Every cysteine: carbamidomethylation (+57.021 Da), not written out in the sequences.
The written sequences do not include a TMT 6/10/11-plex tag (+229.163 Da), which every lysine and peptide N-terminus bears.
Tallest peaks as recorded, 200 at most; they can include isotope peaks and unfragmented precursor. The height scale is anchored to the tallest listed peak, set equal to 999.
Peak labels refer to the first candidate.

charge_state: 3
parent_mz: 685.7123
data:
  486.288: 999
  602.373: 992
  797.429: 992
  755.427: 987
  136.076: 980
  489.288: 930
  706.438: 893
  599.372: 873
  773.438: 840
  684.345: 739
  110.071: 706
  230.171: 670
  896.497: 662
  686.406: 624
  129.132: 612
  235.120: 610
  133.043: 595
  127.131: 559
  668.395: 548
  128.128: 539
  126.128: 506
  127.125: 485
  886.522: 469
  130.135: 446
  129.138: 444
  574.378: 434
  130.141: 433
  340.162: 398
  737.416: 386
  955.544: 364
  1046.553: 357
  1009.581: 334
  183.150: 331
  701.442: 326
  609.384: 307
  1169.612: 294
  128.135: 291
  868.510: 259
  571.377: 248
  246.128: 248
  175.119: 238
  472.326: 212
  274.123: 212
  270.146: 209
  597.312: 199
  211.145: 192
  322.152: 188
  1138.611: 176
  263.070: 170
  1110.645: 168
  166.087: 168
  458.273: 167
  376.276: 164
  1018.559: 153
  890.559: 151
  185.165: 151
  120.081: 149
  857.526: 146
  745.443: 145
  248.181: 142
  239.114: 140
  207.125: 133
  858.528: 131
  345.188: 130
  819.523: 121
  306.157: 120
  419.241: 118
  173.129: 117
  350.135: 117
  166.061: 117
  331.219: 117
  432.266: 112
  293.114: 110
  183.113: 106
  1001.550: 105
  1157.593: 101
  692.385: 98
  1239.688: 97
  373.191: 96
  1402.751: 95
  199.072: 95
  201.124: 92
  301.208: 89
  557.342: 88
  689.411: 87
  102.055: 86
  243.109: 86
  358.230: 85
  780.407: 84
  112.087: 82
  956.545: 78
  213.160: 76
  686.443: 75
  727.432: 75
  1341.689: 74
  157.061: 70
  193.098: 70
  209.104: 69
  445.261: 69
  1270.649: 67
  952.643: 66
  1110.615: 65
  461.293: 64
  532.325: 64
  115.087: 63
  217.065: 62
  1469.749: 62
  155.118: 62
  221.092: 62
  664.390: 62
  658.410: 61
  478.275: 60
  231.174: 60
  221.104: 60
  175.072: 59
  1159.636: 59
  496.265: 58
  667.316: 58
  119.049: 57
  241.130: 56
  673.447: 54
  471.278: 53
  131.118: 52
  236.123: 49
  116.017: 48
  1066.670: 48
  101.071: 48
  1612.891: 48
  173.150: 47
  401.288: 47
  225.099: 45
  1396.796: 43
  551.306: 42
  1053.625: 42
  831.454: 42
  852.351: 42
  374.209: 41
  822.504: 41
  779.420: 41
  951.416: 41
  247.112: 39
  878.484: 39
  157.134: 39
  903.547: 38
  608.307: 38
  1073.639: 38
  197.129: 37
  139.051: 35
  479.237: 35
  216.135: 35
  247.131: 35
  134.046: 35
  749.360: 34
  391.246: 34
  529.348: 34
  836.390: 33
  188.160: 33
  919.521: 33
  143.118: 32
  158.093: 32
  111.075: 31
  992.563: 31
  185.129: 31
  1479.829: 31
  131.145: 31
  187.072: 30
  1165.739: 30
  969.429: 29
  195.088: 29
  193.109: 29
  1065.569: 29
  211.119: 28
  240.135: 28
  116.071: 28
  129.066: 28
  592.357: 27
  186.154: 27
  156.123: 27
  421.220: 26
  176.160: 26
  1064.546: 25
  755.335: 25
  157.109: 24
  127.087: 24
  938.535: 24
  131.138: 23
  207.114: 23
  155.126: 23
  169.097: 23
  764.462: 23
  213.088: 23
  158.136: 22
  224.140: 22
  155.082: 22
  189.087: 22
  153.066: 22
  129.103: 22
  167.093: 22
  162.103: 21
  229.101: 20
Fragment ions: 243.109: y2, 340.162: y3, 496.265: y4, 597.312: y5, 797.429: y7, 896.497: y8, 1009.581: y9, 1169.612: y10, 301.208: b1, 358.230: b2, 486.288: b4, 599.372: b5, 773.438: b7, 886.522: b8, 1046.553: b9, 1159.636: b10, 225.099: y2-H2O, 322.152: y3-H2O, 479.237: y4-NH3, 667.316: y6-NH3, 779.420: y7-H2O, 780.407: y7-NH3, 878.484: y8-H2O, 992.563: y9-NH3, 668.395: b6-H2O, 755.427: b7-H2O, 868.510: b8-H2O, 571.377: a5, 745.443: a7, 858.528: a8, 1018.559: a9, 345.188: int. STR, 373.191: int. CLV, 458.273: int. LSTR, 110.071: immonium H, 112.087: immonium R-NH3, 133.043: immonium C(cam), 230.171: tag ion, 126.128: reporter, 127.125: reporter, 127.131: reporter, 128.128: reporter, 128.135: reporter, 129.132: reporter, 129.138: reporter, 130.135: reporter, 130.141: reporter, 131.138: reporter, 131.145: reporter, 111.075: immonium H M+1, 134.046: immonium C(cam) M+1, 231.174: tag ion M+1
First choice: AGAGLSSLCLVLSTRPHS
Estimated confidence: very strong
Modifications: only the fixed ones | Formula: C85[13C]4H152N25[15N]O27S | Mass error: +0.3 ppm | Intensity explained: 49% | Backbone bonds with an ion: 13 of 17 | Precursor neutral mass: 2054.115 Da | Residues the ladder does not order: A3-G4, L12-S13, H17-S18

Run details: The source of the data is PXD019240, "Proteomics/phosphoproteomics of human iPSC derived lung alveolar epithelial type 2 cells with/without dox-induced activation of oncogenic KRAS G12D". The origin of the sample is Homo sapiens. Experimental condition: strain: iPSC line with NKX2-1 GFP and SFTPC tdTomato reporters; material: iPSC-derived alveolar epithelial type 2 cells; genotype: doxycycline-inducible KRAS G12D in AAVS1; extract: whole proteome; tmt mix: doxycycline vs vehicle. Digest: trypsin. Spectra from Q Exactive HF-X. Charge deconvolution was applied to those fragments whose charge was readable.